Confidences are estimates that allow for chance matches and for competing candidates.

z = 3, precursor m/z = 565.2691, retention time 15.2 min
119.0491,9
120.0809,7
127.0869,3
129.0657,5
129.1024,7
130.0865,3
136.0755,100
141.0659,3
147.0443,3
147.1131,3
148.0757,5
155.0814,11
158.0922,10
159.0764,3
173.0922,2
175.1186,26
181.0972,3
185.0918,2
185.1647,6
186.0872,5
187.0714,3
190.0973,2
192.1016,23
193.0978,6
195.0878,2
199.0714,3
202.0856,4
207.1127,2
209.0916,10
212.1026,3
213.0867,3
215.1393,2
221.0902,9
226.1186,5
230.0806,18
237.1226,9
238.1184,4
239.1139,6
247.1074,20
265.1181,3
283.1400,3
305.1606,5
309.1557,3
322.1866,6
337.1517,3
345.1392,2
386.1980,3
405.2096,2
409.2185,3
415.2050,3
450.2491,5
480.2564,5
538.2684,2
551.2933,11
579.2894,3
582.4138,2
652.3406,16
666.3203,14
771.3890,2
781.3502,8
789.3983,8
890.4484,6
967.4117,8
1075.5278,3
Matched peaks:
m/z 175.1186: y1 +R
m/z 322.1866: y2 +F
m/z 409.2185: y3 +S
m/z 480.2564: y4 +A
m/z 551.2933: y5 +A
m/z 652.3406: y6 +T
m/z 789.3983: y7 +H
m/z 890.4484: y8 +T
m/z 1075.5278: y10 +GQ
m/z 538.2684: y10++
m/z 265.1181: b2 +YT
m/z 158.0922: y1-NH3
m/z 305.1606: y2-NH3
m/z 771.3890: y7-H2O
m/z 386.1980: y7-H2O++
m/z 247.1074: b2-H2O
m/z 237.1226: a2
m/z 127.0869: PG-CO internal
m/z 129.0657: GA internal
m/z 141.0659: AS-H2O internal
m/z 155.0814: PG internal
m/z 159.0764: AS internal
m/z 173.0922: TA internal
m/z 186.0872: GQ internal
m/z 226.1186: PGA internal
m/z 239.1139: TH internal
m/z 283.1400: PGAG internal
m/z 120.0809: immonium F
m/z 136.0755: immonium Y
Candidate: YTEPGAGQTHTAASFR
Confidence in the match: firm
Intensity explained: 61%
Cleavages seen: 10 of 15
Precursor neutral mass: 1692.785 Da

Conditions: Sample: Homo sapiens. Sample conditions: material: urinary exosomes. Fragmentation was done with HCD.